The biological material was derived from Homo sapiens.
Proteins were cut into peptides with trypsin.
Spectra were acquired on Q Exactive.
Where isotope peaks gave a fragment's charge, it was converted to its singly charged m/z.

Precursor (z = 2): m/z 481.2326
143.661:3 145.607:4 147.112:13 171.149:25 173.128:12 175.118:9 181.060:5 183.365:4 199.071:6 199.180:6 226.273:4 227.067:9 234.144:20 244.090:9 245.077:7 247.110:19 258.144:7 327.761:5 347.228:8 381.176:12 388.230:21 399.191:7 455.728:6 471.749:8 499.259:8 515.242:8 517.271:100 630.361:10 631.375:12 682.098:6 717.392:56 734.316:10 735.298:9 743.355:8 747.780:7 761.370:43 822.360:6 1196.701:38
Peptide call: EDSIENVR (confident, 99%)
Mods: none | Share of listed intensity explained: 40% | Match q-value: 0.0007 | Protein: Shootin-1 (SHTN1, A0MZ66) | Organism: Homo sapiens | Order taken from the database: E1-D2, N6-V7
Fragment ions:
y_1 175.118
b_2-H2O 227.067
b_2 245.077
y_3 388.230
y_4-H2O 499.259
y_4 517.271
y_5 630.361
y_6 717.392